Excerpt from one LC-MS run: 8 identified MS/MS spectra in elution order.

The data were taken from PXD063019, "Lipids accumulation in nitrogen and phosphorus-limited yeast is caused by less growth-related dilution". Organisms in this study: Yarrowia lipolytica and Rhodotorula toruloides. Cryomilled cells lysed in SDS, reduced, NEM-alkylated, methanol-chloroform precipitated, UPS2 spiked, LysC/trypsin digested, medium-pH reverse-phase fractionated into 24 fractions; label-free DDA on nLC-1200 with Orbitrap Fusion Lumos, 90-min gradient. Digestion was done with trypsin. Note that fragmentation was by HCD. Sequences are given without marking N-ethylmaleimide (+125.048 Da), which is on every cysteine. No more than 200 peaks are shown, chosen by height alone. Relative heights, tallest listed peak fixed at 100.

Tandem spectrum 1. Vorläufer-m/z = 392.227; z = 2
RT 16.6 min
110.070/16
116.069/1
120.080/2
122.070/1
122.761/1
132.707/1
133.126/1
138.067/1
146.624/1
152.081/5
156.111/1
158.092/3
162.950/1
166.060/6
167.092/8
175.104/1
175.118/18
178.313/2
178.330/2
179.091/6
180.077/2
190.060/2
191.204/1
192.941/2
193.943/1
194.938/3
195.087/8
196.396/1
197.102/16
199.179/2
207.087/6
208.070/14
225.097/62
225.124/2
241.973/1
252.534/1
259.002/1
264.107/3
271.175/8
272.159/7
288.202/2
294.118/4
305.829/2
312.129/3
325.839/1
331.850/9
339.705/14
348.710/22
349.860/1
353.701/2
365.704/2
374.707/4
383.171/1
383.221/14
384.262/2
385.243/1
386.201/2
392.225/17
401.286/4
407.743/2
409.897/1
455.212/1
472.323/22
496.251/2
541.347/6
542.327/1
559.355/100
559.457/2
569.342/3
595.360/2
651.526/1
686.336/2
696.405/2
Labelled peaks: 110.070 = imm(H) | 158.092 = y1-NH3 | 175.118 = y1 | 197.102 = a2 | 207.087 = b2-H2O | 225.097 = b2 | 271.175 = y2-NH3 | 272.159 = internal-SAL | 288.202 = y2 | 294.118 = b3-H2O | 312.129 = b3 | 339.705 = y6-H2O^2 | 348.710 = y6^2 | 383.171 = b4 | 383.221 = precursor-H2O^2 | 384.262 = y3-NH3 | 385.243 = internal-SALI | 392.225 = precursor^2 | 401.286 = y3 | 472.323 = y4 | 496.251 = b5 | 541.347 = y5-H2O | 542.327 = y5-NH3 | 559.355 = y5 | 696.405 = y6
Suggested sequence: SHSALIR - 99%
Mods: none; Cleavages seen: 6 of 6

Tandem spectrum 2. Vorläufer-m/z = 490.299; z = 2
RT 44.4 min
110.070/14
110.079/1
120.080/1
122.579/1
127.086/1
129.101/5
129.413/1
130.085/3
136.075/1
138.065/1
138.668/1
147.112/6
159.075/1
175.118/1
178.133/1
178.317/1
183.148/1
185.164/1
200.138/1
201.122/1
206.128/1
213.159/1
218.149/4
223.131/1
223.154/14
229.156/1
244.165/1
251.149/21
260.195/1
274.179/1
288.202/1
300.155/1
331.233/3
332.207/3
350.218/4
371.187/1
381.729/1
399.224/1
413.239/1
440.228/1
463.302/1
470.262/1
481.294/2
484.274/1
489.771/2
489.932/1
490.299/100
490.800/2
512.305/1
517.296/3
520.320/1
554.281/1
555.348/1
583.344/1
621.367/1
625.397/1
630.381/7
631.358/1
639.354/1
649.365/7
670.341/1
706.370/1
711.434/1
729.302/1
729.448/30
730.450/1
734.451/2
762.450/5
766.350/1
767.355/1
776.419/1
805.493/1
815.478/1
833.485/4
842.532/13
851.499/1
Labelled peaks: 110.070 = imm(H) | 129.101 = y1-H2O | 130.085 = y1-NH3 | 147.112 = y1 | 185.164 = internal-LV-CO | 200.138 = y2-H2O | 201.122 = y2-NH3 | 213.159 = internal-LV | 218.149 = y2 | 223.154 = a2 | 251.149 = b2 | 300.155 = internal-LGE | 331.233 = y3 | 332.207 = b3-H2O | 350.218 = b3 | 381.729 = b7^2 | 399.224 = internal-VLGE | 413.239 = internal-LGEL | 463.302 = b4 | 481.294 = precursor-H2O^2 | 490.299 = precursor^2 | 490.800 = precursor^2+i | 517.296 = y5 | 520.320 = b5 | 621.367 = a6 | 630.381 = y6 | 631.358 = b6-H2O | 649.365 = b6 | 711.434 = y7-H2O | 729.448 = y7 | 730.450 = y7+i | 734.451 = a7 | 762.450 = b7 | 805.493 = a8 | 815.478 = b8-H2O | 833.485 = b8 | 842.532 = y8
Suggested sequence: HLVLGELAK - 99%
Mods: none; Cleavages seen: 8 of 8

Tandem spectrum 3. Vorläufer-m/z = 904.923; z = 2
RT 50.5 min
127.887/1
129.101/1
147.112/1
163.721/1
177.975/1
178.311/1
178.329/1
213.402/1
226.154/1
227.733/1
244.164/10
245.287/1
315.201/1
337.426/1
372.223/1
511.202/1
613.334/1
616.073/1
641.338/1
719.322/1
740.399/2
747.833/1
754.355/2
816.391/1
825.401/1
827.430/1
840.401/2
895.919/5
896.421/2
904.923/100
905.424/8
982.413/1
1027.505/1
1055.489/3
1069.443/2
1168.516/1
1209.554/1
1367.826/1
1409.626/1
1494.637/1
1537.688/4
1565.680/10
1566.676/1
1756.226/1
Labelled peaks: 129.101 = y1-H2O | 147.112 = y1 | 226.154 = y2-H2O | 244.164 = y2 | 315.201 = y3 | 372.223 = y4 | 641.338 = b5 | 719.322 = b11^2 | 740.399 = b6 | 747.833 = b12^2 | 754.355 = y7 | 827.430 = b7 | 840.401 = y14^2 | 895.919 = precursor-H2O^2 | 896.421 = precursor-H2O^2+i | 904.923 = precursor^2 | 905.424 = precursor^2+i | 982.413 = y8 | 1055.489 = b8 | 1069.443 = y9 | 1168.516 = y10 | 1209.554 = b10 | 1494.637 = b12 | 1537.688 = a13 | 1565.680 = b13 | 1566.676 = b13+i
Suggested sequence: ERQNLVSCPGCGAPK - 99%
Mods: only the fixed ones; Cleavages seen: 10 of 14

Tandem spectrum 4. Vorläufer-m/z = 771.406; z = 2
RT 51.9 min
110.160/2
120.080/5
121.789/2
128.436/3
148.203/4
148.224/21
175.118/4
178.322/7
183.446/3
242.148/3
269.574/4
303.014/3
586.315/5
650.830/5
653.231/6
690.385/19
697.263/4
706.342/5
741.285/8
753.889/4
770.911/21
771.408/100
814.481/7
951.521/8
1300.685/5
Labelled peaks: 175.118 = y1 | 242.148 = b2 | 586.315 = y11^2 | 650.830 = y12^2 | 706.342 = y13-NH3^2 | 814.481 = y8 | 951.521 = y9 | 1300.685 = y12
Suggested sequence: IQEGYHGAIADLVR - 90%
Mods: none; Cleavages seen: 5 of 13

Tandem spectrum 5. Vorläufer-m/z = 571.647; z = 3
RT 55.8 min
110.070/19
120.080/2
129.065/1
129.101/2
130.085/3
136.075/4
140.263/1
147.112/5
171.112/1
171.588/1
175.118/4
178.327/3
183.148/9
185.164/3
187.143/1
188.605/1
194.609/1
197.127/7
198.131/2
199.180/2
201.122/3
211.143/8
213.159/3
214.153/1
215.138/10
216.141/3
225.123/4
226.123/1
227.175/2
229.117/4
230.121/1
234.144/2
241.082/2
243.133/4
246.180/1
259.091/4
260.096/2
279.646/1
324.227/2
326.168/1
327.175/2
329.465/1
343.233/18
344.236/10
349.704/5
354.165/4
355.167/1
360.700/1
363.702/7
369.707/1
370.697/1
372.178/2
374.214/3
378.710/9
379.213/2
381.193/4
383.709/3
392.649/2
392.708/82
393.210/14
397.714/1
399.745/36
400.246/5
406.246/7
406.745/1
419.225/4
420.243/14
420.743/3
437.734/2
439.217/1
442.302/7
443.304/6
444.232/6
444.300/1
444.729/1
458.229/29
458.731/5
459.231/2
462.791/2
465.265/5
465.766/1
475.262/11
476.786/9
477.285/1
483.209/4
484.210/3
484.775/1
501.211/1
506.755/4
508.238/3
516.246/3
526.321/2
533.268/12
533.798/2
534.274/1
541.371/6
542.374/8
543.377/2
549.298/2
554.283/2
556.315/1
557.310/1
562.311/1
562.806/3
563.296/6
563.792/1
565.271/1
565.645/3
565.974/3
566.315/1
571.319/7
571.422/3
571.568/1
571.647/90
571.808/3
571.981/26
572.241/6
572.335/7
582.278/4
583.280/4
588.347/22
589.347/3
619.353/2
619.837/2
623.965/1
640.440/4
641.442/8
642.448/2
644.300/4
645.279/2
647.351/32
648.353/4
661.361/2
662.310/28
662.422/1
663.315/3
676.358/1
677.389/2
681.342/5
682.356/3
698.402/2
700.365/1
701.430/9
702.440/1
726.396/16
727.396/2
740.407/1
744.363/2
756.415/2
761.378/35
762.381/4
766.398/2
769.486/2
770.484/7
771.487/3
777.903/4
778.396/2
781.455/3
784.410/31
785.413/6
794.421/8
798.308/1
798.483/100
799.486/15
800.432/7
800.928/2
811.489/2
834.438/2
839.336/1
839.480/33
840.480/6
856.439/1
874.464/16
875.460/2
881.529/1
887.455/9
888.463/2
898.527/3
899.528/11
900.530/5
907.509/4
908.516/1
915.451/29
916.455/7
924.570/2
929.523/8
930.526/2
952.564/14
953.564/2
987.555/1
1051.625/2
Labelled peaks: 110.070 = imm(H) | 120.080 = imm(F) | 175.118 = y1 | 183.148 = internal-PL-CO | 187.143 = internal-LT-CO | 197.127 = internal-LT-H2O | 198.131 = internal-LT-H2O+i | 199.180 = internal-LL-CO | 211.143 = internal-PL | 215.138 = internal-LT | 216.141 = internal-LT+i | 227.175 = internal-LL | 324.227 = internal-PLL | 374.214 = y3 | 392.708 = b6^2 | 393.210 = b6^2+i | 399.745 = y7^2 | 400.246 = y7^2+i | 458.229 = b7^2 | 458.731 = b7^2+i | 459.231 = b7^2+2i | 465.265 = y8^2 | 465.766 = y8^2+i | 475.262 = y4 | 506.755 = b8^2 | 533.798 = y9^2 | 563.296 = b9^2 | 565.645 = precursor-H2O^3 | 571.647 = precursor^3 | 571.981 = precursor^3+i | 588.347 = y5 | 589.347 = y5+i | 619.353 = a5 | 619.837 = b10^2 | 647.351 = b5 | 648.353 = b5+i | 661.361 = b11-H2O^2 | 701.430 = y6 | 702.440 = y6+i | 756.415 = a6 | 766.398 = b6-H2O | 781.455 = y7-NH3 | 784.410 = b6 | 785.413 = b6+i | 798.483 = y7 | 799.486 = y7+i | 887.455 = a7 | 888.463 = a7+i | 915.451 = b7 | 916.455 = b7+i | 929.523 = y8 | 930.526 = y8+i
Suggested sequence: RLFTEHMPLLTAQR - 99%
Mods: none; Cleavages seen: 8 of 13
Looks chimeric with: ELEEVVVPVK [z=2] - 147.112 = y1 | 243.133 = b2 | 246.180 = y2 | 343.233 = y3 | 372.178 = b3 | 442.302 = y4 | 541.371 = y5 | 640.440 = y6 | 769.486 = y7 | 898.527 = y8

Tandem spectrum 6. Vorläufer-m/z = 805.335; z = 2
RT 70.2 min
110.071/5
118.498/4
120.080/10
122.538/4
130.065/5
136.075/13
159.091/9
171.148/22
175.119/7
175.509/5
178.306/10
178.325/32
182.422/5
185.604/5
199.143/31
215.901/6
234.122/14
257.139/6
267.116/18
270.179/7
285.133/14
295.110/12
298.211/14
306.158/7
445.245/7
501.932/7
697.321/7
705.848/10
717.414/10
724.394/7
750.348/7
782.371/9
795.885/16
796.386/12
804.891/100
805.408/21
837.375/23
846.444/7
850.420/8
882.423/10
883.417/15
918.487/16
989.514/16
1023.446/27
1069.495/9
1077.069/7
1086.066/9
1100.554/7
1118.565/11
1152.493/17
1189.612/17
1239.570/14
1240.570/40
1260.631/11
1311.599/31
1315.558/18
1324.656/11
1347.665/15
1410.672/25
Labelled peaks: 136.075 = imm(Y) | 159.091 = imm(W) | 175.119 = y1 | 267.116 = a2 | 295.110 = b2 | 306.158 = y2 | 750.348 = y6 | 837.375 = y7 | 1023.446 = y8 | 1152.493 = y9 | 1315.558 = y10
Suggested sequence: MYYEWSTDDLMR - 99%
Mods: none; Cleavages seen: 7 of 11

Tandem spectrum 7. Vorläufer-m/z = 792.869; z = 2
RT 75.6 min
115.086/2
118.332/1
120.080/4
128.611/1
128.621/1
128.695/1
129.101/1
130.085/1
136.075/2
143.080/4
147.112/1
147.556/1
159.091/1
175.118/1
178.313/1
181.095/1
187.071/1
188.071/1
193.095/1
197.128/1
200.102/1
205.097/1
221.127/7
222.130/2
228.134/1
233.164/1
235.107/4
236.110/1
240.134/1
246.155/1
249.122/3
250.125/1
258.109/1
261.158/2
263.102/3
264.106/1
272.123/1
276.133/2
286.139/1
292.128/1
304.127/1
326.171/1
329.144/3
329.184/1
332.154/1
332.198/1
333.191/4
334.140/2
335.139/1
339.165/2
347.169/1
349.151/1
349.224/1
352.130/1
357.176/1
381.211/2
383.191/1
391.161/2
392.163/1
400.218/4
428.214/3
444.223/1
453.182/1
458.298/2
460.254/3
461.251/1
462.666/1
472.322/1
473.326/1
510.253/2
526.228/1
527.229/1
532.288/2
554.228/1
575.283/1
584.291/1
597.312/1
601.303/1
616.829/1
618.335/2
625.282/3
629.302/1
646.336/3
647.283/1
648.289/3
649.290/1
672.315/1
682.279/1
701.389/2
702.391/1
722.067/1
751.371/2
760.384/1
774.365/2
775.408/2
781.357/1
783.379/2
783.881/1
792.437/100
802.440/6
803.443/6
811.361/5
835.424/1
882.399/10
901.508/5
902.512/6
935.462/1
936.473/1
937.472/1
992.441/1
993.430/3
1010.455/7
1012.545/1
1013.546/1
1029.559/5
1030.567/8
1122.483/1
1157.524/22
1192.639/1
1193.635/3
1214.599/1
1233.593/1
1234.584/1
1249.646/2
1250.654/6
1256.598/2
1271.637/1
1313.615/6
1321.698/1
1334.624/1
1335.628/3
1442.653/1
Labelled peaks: 115.086 = a2 | 120.080 = imm(F) | 129.101 = y1-H2O | 130.085 = y1-NH3 | 143.080 = b2 | 147.112 = y1 | 159.091 = imm(W) | 258.109 = internal-AEG | 272.123 = b3 | 286.139 = internal-EGV | 329.144 = b4 | 347.169 = internal-FQA | 357.176 = internal-AEGV | 381.211 = y3 | 400.218 = a5 | 428.214 = b5 | 510.253 = y4 | 575.283 = b6 | 625.282 = y5 | 774.365 = b8 | 811.361 = y6 | 882.399 = y7 | 992.441 = y8-H2O | 993.430 = y8-NH3 | 1010.455 = y8 | 1157.524 = y9 | 1256.598 = y10 | 1313.615 = y11 | 1442.653 = y12
Suggested sequence: AAEGVFQAWDESFK - 99%
Mods: none; Cleavages seen: 11 of 13
Looks chimeric with: DFAGYQVTNDLLAR [z=2] - 175.118 = y1 | 246.155 = y2 | 263.102 = b2 | 334.140 = b3 | 391.161 = b4 | 472.322 = y4 | 682.279 = b6 | 701.389 = y6 | 802.440 = y7 | 901.508 = y8 | 1029.559 = y9 | 1249.646 = y11

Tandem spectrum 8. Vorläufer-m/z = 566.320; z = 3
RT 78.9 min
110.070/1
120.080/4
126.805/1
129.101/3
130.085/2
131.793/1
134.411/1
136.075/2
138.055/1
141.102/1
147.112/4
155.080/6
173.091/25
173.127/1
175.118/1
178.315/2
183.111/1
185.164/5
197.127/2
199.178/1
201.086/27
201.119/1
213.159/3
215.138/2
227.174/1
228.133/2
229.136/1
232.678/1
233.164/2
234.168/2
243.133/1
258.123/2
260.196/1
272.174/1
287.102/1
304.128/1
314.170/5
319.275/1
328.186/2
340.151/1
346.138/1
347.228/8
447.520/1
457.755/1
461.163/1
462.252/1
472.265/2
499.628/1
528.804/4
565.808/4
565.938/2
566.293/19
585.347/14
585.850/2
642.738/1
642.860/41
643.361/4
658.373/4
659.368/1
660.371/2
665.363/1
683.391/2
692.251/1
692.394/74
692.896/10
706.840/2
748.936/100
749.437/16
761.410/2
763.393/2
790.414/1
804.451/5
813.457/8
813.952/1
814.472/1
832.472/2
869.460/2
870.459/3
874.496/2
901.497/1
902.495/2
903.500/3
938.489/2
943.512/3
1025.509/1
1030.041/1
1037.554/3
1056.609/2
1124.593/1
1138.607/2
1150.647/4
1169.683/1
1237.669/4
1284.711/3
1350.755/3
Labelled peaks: 129.101 = y1-H2O | 130.085 = y1-NH3 | 147.112 = y1 | 173.091 = a2 | 185.164 = internal-IV-CO | 197.127 = internal-PV | 199.178 = internal-LL-CO | 201.086 = b2 | 213.159 = internal-IV | 215.138 = internal-EI-CO | 227.174 = internal-LL | 243.133 = internal-EI | 260.196 = y2 | 314.170 = b3 | 328.186 = internal-IVD | 347.228 = y3 | 462.252 = y4 | 472.265 = y8^2 | 499.628 = y13^3 | 528.804 = y9^2 | 585.347 = y10^2 | 585.850 = y10^2+i | 642.860 = y11^2 | 643.361 = y11^2+i | 658.373 = y6 | 683.391 = y12-H2O^2 | 692.394 = y12^2 | 692.896 = y12^2+i | 748.936 = y13^2 | 749.437 = y13^2+i | 804.451 = y14-H2O^2 | 813.457 = y14^2 | 813.952 = y14^2+i | 814.472 = y7 | 943.512 = y8 | 1056.609 = y9 | 1169.683 = y10 | 1284.711 = y11
Suggested sequence: AEIVDLLERPVDSLK - 99%
Mods: none; Cleavages seen: 13 of 14